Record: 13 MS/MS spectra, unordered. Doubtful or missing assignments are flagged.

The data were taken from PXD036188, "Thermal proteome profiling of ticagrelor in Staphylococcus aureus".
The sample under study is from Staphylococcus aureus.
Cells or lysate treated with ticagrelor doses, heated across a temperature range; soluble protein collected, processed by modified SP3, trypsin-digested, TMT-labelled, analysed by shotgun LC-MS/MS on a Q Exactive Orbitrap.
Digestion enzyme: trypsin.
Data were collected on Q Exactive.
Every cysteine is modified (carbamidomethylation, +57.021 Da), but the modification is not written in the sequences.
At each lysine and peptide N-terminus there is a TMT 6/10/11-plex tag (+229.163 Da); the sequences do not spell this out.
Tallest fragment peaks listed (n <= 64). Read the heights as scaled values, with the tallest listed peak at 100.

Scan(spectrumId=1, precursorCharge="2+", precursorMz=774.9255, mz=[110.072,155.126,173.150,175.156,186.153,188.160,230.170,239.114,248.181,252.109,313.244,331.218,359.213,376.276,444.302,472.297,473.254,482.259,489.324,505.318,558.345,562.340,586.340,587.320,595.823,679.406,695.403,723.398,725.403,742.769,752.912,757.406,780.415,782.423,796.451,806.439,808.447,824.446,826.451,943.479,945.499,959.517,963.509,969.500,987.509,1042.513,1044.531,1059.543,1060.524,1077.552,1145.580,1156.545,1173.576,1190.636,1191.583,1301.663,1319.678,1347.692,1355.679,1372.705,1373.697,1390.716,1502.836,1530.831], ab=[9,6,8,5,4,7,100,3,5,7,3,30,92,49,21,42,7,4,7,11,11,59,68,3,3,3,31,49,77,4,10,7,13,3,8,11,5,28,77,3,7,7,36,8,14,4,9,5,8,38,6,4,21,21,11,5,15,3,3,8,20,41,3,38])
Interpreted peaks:
y1 +K	376.276
y2 +E	505.318
y3 +G	562.340
y4 +Y	725.403
y5 +T	826.451
y6 +H	963.509
y6++	482.259
y7 +N	1077.552
y8 +I	1190.636
y8++	595.823
b1 +E	359.213
b2 +I	472.297
b3 +N	586.340
b4 +H	723.398
b5 +T	824.446
b6 +Y	987.509
b7 +G	1044.531
b8 +E	1173.576
y5-H2O	808.447
y6-H2O	945.499
y6-H2O++	473.254
y7-H2O	1059.543
y7-NH3	1060.524
b5-H2O	806.439
b6-H2O	969.500
b8-NH3	1156.545
a1	331.218
a2	444.302
a3	558.345
a4	695.403
a5	796.451
a6	959.517
a8	1145.580
internal-HT	239.114
internal-NH	252.109
immonium H	110.072
intact tag	230.170
Proposed peptide: EINHTYGEK
Confidence: 99%
Also possible: none close
Calculated monoisotopic mass: 1547.8350 Da; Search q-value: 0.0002; Order not fixed by the main ion series: none

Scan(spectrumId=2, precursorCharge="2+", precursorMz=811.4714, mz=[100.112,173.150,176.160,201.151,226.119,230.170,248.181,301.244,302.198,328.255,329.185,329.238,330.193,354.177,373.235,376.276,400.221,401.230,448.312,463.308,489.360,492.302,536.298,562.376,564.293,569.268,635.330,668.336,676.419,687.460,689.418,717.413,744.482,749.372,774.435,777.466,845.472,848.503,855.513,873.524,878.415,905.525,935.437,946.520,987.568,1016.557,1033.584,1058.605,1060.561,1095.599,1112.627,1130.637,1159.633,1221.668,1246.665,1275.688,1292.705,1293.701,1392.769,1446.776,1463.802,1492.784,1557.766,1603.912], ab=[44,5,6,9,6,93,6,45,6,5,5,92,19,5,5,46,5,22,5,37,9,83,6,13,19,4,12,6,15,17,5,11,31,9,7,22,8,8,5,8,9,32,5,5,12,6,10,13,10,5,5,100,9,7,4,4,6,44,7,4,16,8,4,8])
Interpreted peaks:
y1 +K	376.276
y2 +S	463.308
y3 +V	562.376
y4 +N	676.419
y5 +T	777.466
y6 +A	848.503
y7 +G	905.525
y8 +Q	1033.584
y9 +P	1130.637
y10 +Y	1293.701
b1 +V	329.238
b2 +Y	492.302
b4 +PQ	717.413
b5 +G	774.435
b6 +A	845.472
b7 +T	946.520
b8 +N	1060.561
b9 +V	1159.633
b10 +S	1246.665
y8-NH3	1016.557
y9-H2O	1112.627
y10-H2O	1275.688
a1	301.244
a4	689.418
internal-PQ	226.119
internal-PQGA	354.177
internal-PQGATN	569.268
intact tag	230.170
Proposed peptide: VYPQGATNVSK
Confidence: 99%
Also possible: none close
Calculated monoisotopic mass: 1620.9241 Da; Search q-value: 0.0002; Order not fixed by the main ion series: none

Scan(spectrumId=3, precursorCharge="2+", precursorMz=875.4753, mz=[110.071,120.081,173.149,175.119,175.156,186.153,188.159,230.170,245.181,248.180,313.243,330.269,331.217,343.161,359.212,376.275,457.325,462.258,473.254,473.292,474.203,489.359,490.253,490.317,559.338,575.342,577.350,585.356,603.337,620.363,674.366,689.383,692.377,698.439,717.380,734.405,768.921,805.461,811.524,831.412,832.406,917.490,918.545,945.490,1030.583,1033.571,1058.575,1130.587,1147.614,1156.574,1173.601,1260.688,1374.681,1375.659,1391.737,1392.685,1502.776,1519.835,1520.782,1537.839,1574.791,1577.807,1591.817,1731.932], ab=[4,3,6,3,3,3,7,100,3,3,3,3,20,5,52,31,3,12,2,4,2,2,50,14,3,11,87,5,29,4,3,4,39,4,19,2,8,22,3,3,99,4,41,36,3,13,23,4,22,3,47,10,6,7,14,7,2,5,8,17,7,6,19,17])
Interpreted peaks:
y1 +K	376.275
y2 +N	490.317
y3 +S	577.350
y4 +D	692.377
y5 +I	805.461
y6 +L	918.545
y7 +D	1033.571
y8 +N	1147.614
y9 +L	1260.688
y10 +M	1391.737
b1 +E	359.212
b2 +M	490.253
b3 +L	603.337
b4 +N	717.380
b5 +D	832.406
b6 +L	945.490
b7 +I	1058.575
b8 +D	1173.601
b10 +SN	1374.681
y2-NH3	473.292
y3-H2O	559.338
y4-H2O	674.366
y8-NH3	1130.587
b8-NH3	1156.574
a1	331.217
a2	462.258
a3	575.342
a4	689.383
a6	917.490
a7	1030.583
internal-LND	343.161
internal-MLND	474.203
intact tag	230.170
Proposed peptide: EMLNDLIDSNK
Confidence: 99%
Also possible: none close
Calculated monoisotopic mass: 1748.9384 Da; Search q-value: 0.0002; Order not fixed by the main ion series: none

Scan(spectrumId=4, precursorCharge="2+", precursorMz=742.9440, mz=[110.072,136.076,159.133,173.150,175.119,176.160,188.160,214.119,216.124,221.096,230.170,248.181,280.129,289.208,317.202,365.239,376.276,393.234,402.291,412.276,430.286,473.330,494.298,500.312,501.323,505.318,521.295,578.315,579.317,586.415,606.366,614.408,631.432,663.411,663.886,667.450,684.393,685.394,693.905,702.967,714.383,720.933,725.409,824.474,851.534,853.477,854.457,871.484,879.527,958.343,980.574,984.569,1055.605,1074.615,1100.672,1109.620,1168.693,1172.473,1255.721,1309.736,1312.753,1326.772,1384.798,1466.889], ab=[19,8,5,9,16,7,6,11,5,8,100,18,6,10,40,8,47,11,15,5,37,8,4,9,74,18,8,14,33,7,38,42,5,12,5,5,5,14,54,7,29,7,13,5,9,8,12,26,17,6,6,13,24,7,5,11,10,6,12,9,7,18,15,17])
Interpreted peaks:
y1 +K	376.276
y2 +E	505.318
y3 +T	606.366
y5 +QH	871.484
y6 +I	984.569
y7 +A	1055.605
y8 +I	1168.693
b1 +S	317.202
b2 +I	430.286
b3 +A	501.323
b4 +I	614.408
b6 +QH	879.527
b7 +T	980.574
b8 +E	1109.620
y4-H2O	725.409
y5-H2O	853.477
y5-NH3	854.457
b2-H2O	412.276
a1	289.208
a2	402.291
a3	473.330
a4	586.415
a6	851.534
immonium H	110.072
intact tag	230.170
Proposed peptide: SIAIQHTEK
Confidence: 99%
Also possible: none close
Calculated monoisotopic mass: 1483.8764 Da; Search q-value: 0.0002; Order not fixed by the main ion series: Q5-H6

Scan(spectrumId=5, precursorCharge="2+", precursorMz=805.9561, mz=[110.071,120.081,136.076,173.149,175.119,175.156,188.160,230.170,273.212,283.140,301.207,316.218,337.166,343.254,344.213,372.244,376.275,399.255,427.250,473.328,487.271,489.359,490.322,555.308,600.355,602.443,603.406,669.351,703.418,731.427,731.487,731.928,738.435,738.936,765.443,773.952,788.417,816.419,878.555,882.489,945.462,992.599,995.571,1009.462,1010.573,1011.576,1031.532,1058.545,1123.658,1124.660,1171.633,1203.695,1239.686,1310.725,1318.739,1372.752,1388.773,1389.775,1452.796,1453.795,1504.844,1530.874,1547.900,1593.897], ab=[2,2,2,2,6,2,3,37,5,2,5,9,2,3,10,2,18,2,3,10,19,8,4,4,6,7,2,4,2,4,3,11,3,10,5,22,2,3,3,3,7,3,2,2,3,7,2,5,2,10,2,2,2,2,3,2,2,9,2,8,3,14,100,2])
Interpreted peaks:
y1 +K	376.275
y2 +L	489.359
y3 +L	602.443
y4 +E	731.487
y5 +F	878.555
y6 +N	992.599
b1 +N	344.213
b6	1009.462
y8-CH4SO	1203.695
b2-CH4SO	427.250
b3-CH4SO	555.308
b4-CH4SO	669.351
b5-CH4SO	816.419
b6-CH4SO	945.462
b7-CH4SO	1058.545
b8-CH4SO	1171.633
a1	316.218
parent-CH4SO++	773.952
immonium F	120.081
intact tag	230.170
Proposed peptide: NM[+15.9949]QNFELLK
Confidence: 90%
Also possible: none close
Calculated monoisotopic mass: 1609.8904 Da; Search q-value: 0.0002; Order not fixed by the main ion series: M2-Q3

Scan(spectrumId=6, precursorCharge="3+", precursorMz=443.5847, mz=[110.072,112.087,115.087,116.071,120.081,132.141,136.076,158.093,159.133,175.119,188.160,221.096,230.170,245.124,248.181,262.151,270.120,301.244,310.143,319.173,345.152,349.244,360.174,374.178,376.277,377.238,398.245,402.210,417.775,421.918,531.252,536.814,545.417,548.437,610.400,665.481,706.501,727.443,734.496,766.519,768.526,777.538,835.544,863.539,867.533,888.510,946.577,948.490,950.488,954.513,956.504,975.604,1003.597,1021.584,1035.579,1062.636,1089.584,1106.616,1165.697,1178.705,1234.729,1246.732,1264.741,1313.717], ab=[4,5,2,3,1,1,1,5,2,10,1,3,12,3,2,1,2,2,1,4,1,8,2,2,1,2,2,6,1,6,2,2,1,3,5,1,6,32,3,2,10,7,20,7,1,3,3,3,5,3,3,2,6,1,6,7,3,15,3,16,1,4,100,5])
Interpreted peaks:
y1 +R	175.119
y2 +S	262.151
y3 +G	319.173
b1 +F	377.238
b2 +K	734.496
b3 +E	863.539
y1-NH3	158.093
y2-NH3	245.124
y4-CH4SO	402.210
y5-CH4SO	531.252
y6-CH4SO	888.510
b4-CH4SO	946.577
b5-CH4SO	1003.597
a1	349.244
a2	706.501
a3	835.544
immonium R-NH3	112.087
immonium F	120.081
intact tag	230.170
Proposed peptide: FKEM[+15.9949]GSR
Confidence: 99%
Also possible: none close
Calculated monoisotopic mass: 1327.7324 Da; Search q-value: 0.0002; Order not fixed by the main ion series: none

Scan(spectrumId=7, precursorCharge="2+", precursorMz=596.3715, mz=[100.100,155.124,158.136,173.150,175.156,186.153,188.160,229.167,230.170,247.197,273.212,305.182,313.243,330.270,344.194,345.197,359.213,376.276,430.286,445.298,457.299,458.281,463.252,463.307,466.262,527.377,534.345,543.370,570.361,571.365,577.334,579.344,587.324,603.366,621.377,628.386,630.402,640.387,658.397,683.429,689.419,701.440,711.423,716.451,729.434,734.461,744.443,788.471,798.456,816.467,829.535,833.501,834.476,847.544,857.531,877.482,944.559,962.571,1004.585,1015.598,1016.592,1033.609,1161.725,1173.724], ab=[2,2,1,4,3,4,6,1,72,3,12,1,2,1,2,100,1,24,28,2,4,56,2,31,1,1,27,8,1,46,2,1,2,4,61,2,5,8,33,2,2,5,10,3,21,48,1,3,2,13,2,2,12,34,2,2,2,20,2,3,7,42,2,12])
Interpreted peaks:
y1 +K	376.276
y2 +S	463.307
y3 +A	534.345
y4 +S	621.377
y5 +L	734.461
y6 +I	847.544
b1 +D	345.197
b2 +I	458.281
b3 +L	571.365
b4 +S	658.397
b5 +A	729.434
b6 +S	816.467
y2-H2O	445.298
y4-H2O	603.366
y5-H2O	716.451
y6-H2O	829.535
b4-H2O	640.387
b5-H2O	711.423
b6-H2O	798.456
a2	430.286
a3	543.370
a4	630.402
a5	701.440
a6	788.471
intact tag	230.170
Proposed peptide: DILSASK
Confidence: 99%
Also possible: none close
Calculated monoisotopic mass: 1190.7276 Da; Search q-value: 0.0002; Order not fixed by the main ion series: none

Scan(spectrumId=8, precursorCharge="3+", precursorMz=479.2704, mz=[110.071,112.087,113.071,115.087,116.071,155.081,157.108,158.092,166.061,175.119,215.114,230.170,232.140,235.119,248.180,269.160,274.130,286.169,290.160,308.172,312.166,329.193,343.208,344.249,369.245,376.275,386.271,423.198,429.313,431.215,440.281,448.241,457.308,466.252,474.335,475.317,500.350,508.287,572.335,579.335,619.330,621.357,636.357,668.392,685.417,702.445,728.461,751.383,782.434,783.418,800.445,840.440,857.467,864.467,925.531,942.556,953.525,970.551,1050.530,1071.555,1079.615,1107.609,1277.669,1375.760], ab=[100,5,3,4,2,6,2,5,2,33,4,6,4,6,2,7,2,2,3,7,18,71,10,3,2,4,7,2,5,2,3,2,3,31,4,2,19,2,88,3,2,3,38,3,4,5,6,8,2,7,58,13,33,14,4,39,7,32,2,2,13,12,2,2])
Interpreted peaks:
y1 +R	175.119
y2 +G	232.140
y3 +P	329.193
y4 +H	466.252
y5 +L	579.335
y6 +G	636.357
y7 +D	751.383
y8 +I	864.467
y10 +AD	1050.530
b1 +R	386.271
b2 +A	457.308
b3 +D	572.335
b4 +I	685.417
b5 +D	800.445
b6 +G	857.467
b7 +L	970.551
b8 +H	1107.609
y1-H2O	157.108
y1-NH3	158.092
y2-NH3	215.114
y3-NH3	312.166
y4-H2O	448.241
y6-NH3	619.330
b2-NH3	440.281
b4-NH3	668.392
b5-H2O	782.434
b5-NH3	783.418
b6-NH3	840.440
b7-NH3	953.525
a2	429.313
a7	942.556
a8	1079.615
internal-PG	155.081
internal-HP	235.119
internal-GLH	308.172
internal-DGLH	423.198
immonium H	110.071
immonium R-NH3	112.087
intact tag	230.170
Proposed peptide: RADIDGLHPGR
Confidence: 99%
Also possible: none close
Calculated monoisotopic mass: 1434.7894 Da; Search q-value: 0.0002; Order not fixed by the main ion series: none

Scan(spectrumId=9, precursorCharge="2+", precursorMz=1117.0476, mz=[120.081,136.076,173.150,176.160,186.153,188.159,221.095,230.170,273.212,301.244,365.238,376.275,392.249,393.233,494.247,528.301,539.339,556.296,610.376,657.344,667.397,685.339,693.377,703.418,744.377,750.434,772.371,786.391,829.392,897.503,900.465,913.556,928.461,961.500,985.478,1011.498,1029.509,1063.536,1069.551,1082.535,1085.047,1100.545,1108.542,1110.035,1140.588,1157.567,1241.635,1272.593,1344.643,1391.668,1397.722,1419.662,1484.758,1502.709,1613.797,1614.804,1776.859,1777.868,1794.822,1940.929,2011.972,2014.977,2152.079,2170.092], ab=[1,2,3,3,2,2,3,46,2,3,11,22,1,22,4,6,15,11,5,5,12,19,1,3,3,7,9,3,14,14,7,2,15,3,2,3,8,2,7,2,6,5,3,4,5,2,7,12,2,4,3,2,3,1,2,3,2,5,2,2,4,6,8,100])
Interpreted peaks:
y1 +K	376.275
y2 +Y	539.339
y3 +A	610.376
y4 +G	667.397
y6 +FM[+15.9949]	961.500
b1 +Y	393.233
b2 +Y	556.296
b3 +E	685.339
b4 +S	772.371
b5 +G	829.392
b6 +V	928.461
b7 +T	1029.509
b8 +A	1100.545
b9 +G	1157.567
b10 +D	1272.593
b11 +F	1419.662
y5-CH4SO	750.434
y6-CH4SO	897.503
y8-CH4SO	1069.551
y9-CH4SO	1140.588
y10-CH4SO	1241.635
y12-CH4SO	1397.722
y13-CH4SO	1484.758
y14-CH4SO	1613.797
y15-CH4SO	1776.859
b7-H2O	1011.498
b8-H2O	1082.535
a1	365.238
a2	528.301
a3	657.344
a4	744.377
a6	900.465
a11	1391.668
parent-CH4SO++	1085.047
parent-NH3++	1108.542
immonium F	120.081
immonium Y	136.076
intact tag	230.170
Proposed peptide: YYESGVTAGDFM[+15.9949]GAYK
Confidence: 99%
Also possible: none close
Calculated monoisotopic mass: 2232.0815 Da; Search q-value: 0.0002; Order not fixed by the main ion series: none

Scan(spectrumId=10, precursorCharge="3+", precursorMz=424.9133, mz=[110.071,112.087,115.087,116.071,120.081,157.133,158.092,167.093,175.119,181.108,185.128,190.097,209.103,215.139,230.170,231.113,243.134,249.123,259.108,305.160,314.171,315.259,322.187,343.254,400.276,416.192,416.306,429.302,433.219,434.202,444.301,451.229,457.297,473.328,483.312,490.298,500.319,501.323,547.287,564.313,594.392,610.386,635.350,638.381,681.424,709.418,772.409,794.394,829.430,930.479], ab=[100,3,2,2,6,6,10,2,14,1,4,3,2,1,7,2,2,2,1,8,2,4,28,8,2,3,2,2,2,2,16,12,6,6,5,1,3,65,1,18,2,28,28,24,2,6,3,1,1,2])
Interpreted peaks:
y1 +R	175.119
y2 +F	322.187
y3 +E	451.229
y4 +I	564.313
y5 +A	635.350
y6 +H	772.409
y7 +G	829.430
y8 +T	930.479
b1 +L	343.254
b2 +T	444.301
b3 +G	501.323
b4 +H	638.381
b5 +A	709.418
y1-NH3	158.092
y2-NH3	305.160
y3-H2O	433.219
y3-NH3	434.202
y4-NH3	547.287
b3-H2O	483.312
a1	315.259
a2	416.306
a3	473.328
a4	610.386
a5	681.424
internal-AI-CO	157.133
internal-HA-CO	181.108
internal-AI	185.128
internal-HA	209.103
internal-IE-CO	215.139
internal-IE	243.134
internal-AIE	314.171
immonium H	110.071
immonium R-NH3	112.087
immonium F	120.081
intact tag	230.170
Proposed peptide: LTGHAIEFR
Confidence: 99%
Also possible: none close
Calculated monoisotopic mass: 1271.7189 Da; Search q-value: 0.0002; Order not fixed by the main ion series: none

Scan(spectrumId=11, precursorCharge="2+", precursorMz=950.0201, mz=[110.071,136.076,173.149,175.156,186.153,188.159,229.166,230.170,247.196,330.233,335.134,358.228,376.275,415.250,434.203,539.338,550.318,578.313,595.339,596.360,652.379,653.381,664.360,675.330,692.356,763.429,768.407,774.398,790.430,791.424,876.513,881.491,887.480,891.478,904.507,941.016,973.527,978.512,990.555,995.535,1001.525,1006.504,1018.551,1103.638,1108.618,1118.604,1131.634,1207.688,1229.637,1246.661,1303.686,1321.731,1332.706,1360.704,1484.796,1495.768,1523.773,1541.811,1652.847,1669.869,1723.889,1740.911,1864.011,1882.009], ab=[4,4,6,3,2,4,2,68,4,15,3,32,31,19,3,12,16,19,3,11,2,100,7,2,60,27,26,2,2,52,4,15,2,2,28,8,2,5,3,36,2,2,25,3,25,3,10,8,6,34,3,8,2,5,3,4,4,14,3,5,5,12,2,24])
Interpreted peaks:
y1 +K	376.275
y2 +Y	539.338
y3 +G	596.360
y4 +G	653.381
y5 +D	768.407
y6 +L	881.491
y7 +N	995.535
y8 +I	1108.618
y9 +V	1207.688
y10 +N	1321.731
y11 +Y	1484.796
y12 +G	1541.811
b1 +Q	358.228
b2 +G	415.250
b3 +Y	578.313
b4 +N	692.356
b5 +V	791.424
b6 +I	904.507
b7 +N	1018.551
b8 +L	1131.634
b9 +D	1246.661
b10 +G	1303.686
b11 +G	1360.704
b12 +Y	1523.773
y7-NH3	978.512
y9-H2O++	595.339
b4-NH3	675.330
b5-NH3	774.398
b6-NH3	887.480
b7-NH3	1001.525
b9-NH3	1229.637
a1	330.233
a3	550.318
a4	664.360
a5	763.429
a6	876.513
a7	990.555
a8	1103.638
a11	1332.706
a12	1495.768
parent-H2O++	941.016
internal-GYN	335.134
internal-GYNV	434.203
immonium Y	136.076
intact tag	230.170
Proposed peptide: QGYNVINLDGGYK
Confidence: 50%
Also possible: QGYNVINIDGGYK (prob. 50%)
The sequence fits with Ile and with Leu.

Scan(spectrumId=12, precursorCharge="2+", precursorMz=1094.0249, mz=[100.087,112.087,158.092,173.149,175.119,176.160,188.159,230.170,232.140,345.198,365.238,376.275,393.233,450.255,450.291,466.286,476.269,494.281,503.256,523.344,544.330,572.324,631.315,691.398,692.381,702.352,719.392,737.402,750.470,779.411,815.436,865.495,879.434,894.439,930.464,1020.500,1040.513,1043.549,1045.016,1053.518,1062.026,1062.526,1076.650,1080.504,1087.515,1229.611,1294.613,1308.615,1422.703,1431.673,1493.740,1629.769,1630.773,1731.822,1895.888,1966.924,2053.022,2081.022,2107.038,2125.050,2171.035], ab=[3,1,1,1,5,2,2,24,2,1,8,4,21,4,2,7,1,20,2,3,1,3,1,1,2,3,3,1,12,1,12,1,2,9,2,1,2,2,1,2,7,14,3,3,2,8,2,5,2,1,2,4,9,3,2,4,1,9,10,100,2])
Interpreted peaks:
y1 +R	175.119
y8	879.434
b1 +Y	393.233
b2 +T	494.281
b4 +PT	692.381
b5 +S	779.411
b6 +D	894.439
b8 +GE	1080.504
b10 +LD	1308.615
y1-NH3	158.092
y5-CH4SO	503.256
y6-CH4SO	631.315
y7-CH4SO	702.352
y8-CH4SO	815.436
y9-CH4SO	930.464
y10-CH4SO	1043.549
y12-CH4SO	1229.611
y14-CH4SO	1431.673
y16-CH4SO	1629.769
b2-H2O	476.269
a1	365.238
a2	466.286
parent-CH4SO++	1062.026
immonium R-NH3	112.087
intact tag	230.170
parent-CH4SO++ iso1	1062.526
Proposed peptide: YTPTSDGELDIAQGTSM[+15.9949]R
Confidence: 90%
Also possible: none close
Calculated monoisotopic mass: 2186.0364 Da; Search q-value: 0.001; Order not fixed by the main ion series: P3-T4, G7-E8, L9-D10, I11-M17

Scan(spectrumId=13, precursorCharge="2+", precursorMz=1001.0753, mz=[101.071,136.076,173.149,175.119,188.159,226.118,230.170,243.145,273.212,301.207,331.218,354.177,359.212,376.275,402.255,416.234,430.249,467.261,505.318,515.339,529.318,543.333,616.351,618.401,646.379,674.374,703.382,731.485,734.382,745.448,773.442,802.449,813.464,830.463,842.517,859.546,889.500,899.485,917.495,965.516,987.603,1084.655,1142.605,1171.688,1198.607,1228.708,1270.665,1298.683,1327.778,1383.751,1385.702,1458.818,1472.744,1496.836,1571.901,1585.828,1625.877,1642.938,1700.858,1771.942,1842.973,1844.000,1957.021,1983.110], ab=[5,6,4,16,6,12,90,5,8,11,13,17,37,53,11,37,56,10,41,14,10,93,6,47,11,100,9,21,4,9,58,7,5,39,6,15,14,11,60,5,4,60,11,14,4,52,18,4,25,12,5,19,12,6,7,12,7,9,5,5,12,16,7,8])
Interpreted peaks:
y1 +K	376.275
y2 +E	505.318
y3 +I	618.401
y4 +I	731.485
y5 +Q	859.546
y6 +Q	987.603
y7 +P	1084.655
y8 +S	1171.688
y9 +G	1228.708
y10 +V	1327.778
y11 +M	1458.818
y12 +L	1571.901
y13 +A	1642.938
b1 +E	359.212
b2 +A	430.249
b3 +L	543.333
b4 +M	674.374
b5 +V	773.442
b6 +G	830.463
b7 +S	917.495
b9 +PQ	1142.605
b10 +Q	1270.665
b11 +I	1383.751
b12 +I	1496.836
b13 +E	1625.877
y5-NH3	842.517
y13-NH3++	813.464
b7-H2O	899.485
a1	331.218
a2	402.255
a3	515.339
a4	646.379
a5	745.448
a7	889.500
internal-PQ	226.118
internal-PQQ	354.177
internal-PQQI	467.261
immonium Q	101.071
intact tag	230.170
Proposed peptide: EALMVGSPQQIIEK
Confidence: 99%
Also possible: none close
Calculated monoisotopic mass: 2000.1382 Da; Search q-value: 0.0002; Order not fixed by the main ion series: none